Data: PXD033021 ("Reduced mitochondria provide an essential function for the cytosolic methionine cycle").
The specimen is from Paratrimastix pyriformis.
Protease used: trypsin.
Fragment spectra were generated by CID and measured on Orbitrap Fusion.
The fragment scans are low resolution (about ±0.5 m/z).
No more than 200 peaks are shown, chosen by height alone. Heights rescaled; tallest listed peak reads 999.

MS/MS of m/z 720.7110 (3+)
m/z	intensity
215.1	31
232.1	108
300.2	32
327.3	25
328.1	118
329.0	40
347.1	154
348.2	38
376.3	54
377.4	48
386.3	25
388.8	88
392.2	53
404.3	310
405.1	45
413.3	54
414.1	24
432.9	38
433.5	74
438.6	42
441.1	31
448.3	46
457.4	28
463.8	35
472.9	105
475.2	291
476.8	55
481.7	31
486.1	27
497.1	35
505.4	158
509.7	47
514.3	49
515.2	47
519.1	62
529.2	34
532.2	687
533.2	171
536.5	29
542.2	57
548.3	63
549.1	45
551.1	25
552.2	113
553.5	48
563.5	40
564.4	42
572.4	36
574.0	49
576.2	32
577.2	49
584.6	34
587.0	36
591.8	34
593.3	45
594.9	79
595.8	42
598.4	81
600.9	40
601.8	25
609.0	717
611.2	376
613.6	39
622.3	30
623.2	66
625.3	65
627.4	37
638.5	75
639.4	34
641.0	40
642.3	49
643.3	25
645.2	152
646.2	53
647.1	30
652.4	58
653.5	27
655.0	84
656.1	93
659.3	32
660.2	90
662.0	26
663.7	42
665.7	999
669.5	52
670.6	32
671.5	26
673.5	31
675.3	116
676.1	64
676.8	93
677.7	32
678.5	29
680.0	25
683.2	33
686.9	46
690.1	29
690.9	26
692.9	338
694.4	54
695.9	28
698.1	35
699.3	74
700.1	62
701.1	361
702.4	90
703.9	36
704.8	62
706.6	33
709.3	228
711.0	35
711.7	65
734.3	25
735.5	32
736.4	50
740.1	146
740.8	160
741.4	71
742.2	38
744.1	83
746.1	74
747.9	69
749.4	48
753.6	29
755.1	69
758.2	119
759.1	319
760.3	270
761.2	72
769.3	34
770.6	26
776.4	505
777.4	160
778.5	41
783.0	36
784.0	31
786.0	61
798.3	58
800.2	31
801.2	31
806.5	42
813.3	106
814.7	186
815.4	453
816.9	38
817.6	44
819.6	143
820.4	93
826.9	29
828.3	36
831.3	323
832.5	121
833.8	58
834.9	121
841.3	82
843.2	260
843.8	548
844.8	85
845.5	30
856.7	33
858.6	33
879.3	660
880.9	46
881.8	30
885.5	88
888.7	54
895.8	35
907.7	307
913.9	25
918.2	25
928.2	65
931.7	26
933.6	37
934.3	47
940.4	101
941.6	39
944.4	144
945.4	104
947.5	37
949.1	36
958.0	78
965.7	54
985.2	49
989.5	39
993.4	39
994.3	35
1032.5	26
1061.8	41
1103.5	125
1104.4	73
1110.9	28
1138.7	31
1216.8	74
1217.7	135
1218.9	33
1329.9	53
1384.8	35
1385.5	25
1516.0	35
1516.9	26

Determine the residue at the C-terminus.
Arginine (R)

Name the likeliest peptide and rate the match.
(+229.16)-FAQVTPDDIIADLGAGDGR, 0.99

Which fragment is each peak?
- 232.1: y2
- 347.1: y3
- 388.8: b5++
- 404.3: y4
- 405.1: y4 M+1
- 448.3: b2
- 472.9: y10++
- 475.2: y5
- 532.2: y6
- 533.2: y6 M+1
- 548.3: a3
- 552.2: b8++
- 609.0: b9++
- 645.2: y7
- 646.2: y7 M+1
- 665.7: b10++
- 675.3: b4
- 676.1: b4 M+1
- 692.9: y14++
- 701.1: b11++
- 758.2: b12++
- 760.3: y8
- 761.2: y8 M+1
- 776.4: b5
- 777.4: b5 M+1
- 813.3: y9-H2O
- 815.4: b13++
- 831.3: y9
- 832.5: y9 M+1
- 843.8: b14++
- 879.3: b15++
- 907.7: b16++
- 944.4: y10
- 945.4: y10 M+1
- 1103.5: b8
- 1104.4: b8 M+1

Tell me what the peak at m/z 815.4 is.
The peak at m/z 815.4 is assigned to b13++, which represents the first 13 residues (FAQVTPDDIIADL), charge 2+.

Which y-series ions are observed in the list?
y2, y3, y4, y5, y6, y7, y8, y9, y10 and y14.

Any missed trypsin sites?
Missed cleavages: none.